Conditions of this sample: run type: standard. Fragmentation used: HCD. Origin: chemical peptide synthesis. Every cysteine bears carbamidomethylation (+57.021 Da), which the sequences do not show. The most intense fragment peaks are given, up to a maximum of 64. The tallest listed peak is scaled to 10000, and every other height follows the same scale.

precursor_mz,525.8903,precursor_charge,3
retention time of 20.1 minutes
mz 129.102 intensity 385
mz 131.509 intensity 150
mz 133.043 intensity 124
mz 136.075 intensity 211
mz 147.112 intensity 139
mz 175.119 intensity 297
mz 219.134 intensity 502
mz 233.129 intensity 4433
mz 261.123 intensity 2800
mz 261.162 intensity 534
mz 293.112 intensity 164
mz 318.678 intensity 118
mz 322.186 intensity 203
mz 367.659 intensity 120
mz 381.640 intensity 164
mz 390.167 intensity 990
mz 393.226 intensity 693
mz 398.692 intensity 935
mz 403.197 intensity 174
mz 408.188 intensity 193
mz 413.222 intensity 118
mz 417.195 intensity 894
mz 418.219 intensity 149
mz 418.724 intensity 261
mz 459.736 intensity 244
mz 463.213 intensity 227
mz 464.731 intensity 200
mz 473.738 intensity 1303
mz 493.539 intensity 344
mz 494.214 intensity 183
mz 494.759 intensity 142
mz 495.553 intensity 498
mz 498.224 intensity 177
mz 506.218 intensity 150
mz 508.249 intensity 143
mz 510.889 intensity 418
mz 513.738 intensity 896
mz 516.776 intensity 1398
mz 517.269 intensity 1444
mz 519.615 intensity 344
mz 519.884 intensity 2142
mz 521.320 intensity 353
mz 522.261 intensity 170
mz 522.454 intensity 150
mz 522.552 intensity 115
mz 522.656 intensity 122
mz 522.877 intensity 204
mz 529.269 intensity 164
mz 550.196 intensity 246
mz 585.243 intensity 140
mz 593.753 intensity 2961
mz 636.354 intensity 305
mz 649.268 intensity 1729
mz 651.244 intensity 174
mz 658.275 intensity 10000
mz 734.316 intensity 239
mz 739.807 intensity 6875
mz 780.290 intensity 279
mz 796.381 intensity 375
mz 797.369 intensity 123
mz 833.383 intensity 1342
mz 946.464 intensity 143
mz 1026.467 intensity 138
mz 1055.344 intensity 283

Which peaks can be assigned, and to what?
133.04: Imm-C(cam); 136.08: Imm-Y; 175.12: y1; 233.13: a2; 261.12: b2; 261.16: y4++; 293.11: internal-YE; 318.68: y5++; 322.19: y2; 390.17: b3; 393.23: y3; 398.69: y6++; 463.21: y7++; 493.54: y11+++; 513.74: y8++; 519.88: precursor-H2O+++; 521.32: y4; 550.20: b4; 585.24: y9-NH3++; 593.75: y9++; 636.35: y5; 649.27: y10-H2O++; 651.24: b5; 658.28: y10++; 739.81: y11++; 780.29: b6; 796.38: y6; 1026.47: y8; 1055.34: b8

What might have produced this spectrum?
PYECTECDKAFR (99%)